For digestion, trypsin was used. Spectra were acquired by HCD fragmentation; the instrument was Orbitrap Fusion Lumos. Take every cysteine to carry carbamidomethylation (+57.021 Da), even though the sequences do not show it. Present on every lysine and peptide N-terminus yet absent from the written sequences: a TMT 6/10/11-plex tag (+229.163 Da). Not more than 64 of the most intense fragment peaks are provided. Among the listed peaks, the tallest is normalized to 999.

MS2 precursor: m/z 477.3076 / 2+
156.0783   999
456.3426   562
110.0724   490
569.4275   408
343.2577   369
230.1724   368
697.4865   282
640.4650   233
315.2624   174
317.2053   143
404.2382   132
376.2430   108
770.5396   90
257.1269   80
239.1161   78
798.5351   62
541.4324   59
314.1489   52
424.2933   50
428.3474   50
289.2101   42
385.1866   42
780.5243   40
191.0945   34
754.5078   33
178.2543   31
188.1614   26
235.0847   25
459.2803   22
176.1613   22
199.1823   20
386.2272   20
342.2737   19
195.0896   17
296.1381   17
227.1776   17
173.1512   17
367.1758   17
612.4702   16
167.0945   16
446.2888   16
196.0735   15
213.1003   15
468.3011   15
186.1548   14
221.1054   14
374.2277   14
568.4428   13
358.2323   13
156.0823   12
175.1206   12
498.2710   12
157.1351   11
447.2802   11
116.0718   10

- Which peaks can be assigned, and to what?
  * 156.0783 = y1
* 257.1269 = y2
* 314.1489 = y3
* 385.1866 = y4
* 498.2710 = y5
* 343.2577 = b1
* 456.3426 = b2
* 569.4275 = b3
* 640.4650 = b4
* 697.4865 = b5
* 798.5351 = b6
* 239.1161 = y2-H2O
* 296.1381 = y3-H2O
* 367.1758 = y4-H2O
* 780.5243 = b6-H2O
* 315.2624 = a1
* 428.3474 = a2
* 541.4324 = a3
* 612.4702 = a4
* 770.5396 = a6
* 468.3011 = parent-H2O++
* 199.1823 = int(LI-CO)
* 227.1776 = int(LI)
* 110.0724 = immonium H
* 230.1724 = whole tag

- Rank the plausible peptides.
  ILIAGTH
Certainty: high, 99%

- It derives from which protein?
  Cobyrinate a,c-diamide synthase (cbiA, Q24Q43), residues 12 to 18.

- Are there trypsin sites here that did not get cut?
  No site was missed.

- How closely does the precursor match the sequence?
  That is an error of +10.3 ppm, since the calculated m/z is 477.3027.